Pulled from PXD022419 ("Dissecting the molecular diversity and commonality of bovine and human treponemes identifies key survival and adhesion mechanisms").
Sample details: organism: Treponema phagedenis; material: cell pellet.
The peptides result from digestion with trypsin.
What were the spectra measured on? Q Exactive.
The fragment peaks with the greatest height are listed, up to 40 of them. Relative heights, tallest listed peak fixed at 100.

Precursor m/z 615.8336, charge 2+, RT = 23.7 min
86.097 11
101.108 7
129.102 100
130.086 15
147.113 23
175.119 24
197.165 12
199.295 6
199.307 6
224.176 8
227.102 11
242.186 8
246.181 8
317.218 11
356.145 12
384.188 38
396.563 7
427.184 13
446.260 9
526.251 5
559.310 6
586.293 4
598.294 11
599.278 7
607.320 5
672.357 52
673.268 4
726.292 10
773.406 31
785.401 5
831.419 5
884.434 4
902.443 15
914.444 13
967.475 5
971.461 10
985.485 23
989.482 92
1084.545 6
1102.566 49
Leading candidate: KLSETPEEAVK [0.99]
Mass error: +1.9 ppm; Explained intensity: 81%; Cleavages seen: 9 of 10; Source protein: Urocanate hydratase (hutU, A0A0B7GRK8); Order not shown by the fragments: P6-E7
Fragment assignments:
- L/I immonium, 86.097
- a1, 101.108
- y1-H2O, 129.102
- y1-NH3, 130.086
- y1, 147.113
- b2-H2O, 224.176
- PE internal, 227.102
- b2, 242.186
- y2, 246.181
- y3, 317.218
- PEE internal, 356.145
- PEEA internal, 427.184
- y4, 446.260
- PEEAV internal, 526.251
- b5, 559.310
- prec-NH3^2, 607.320
- y6, 672.357
- y7, 773.406
- b7, 785.401
- y8-H2O, 884.434
- y8, 902.443
- b8, 914.444
- b9-H2O, 967.475
- y9-H2O, 971.461
- b9, 985.485
- y9, 989.482
- b10, 1084.545
- y10, 1102.566